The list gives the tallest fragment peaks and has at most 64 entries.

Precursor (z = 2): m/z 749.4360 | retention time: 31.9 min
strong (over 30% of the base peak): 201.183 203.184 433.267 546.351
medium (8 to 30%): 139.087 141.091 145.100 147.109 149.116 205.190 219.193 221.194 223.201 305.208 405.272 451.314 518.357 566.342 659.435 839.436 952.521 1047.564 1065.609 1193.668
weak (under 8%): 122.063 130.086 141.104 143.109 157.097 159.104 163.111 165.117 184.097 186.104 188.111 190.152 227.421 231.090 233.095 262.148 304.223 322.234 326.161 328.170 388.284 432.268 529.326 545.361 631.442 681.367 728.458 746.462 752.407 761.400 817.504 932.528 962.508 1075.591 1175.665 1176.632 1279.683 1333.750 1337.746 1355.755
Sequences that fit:
1. (itraq8)-QILSADDK(itraq8) (confidence 99%)
Modified residues: an iTRAQ 8-plex tag on the N-terminus and an iTRAQ 8-plex tag on K8; Theoretical neutral mass: 1496.8660 Da; Error: -5.7 ppm; Bond coverage: 7 of 7; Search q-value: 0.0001; Order not fixed by the main ion series: none
Assigned peaks: 305.208 (whole tag), 405.272 (a1), 433.267 (b1), 451.314 (y1), 518.357 (a2), 529.326 (b2-NH3), 546.351 (b2), 566.342 (y2), 631.442 (a3), 659.435 (b3), 681.367 (y3), 728.458 (b4-H2O), 746.462 (b4), 752.407 (y4), 817.504 (b5), 839.436 (y5), 932.528 (b6), 952.521 (y6), 1047.564 (b7), 1065.609 (y7)

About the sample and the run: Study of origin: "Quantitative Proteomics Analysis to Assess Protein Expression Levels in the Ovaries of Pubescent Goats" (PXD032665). The material is from Capra hircus. Experimental condition: strain: Anhui white goat; material: ovary; itraq mix: prepubertal and pubertal ovaries. Proteins were subjected to digestion with trypsin. Acquisition was done on Q Exactive HF.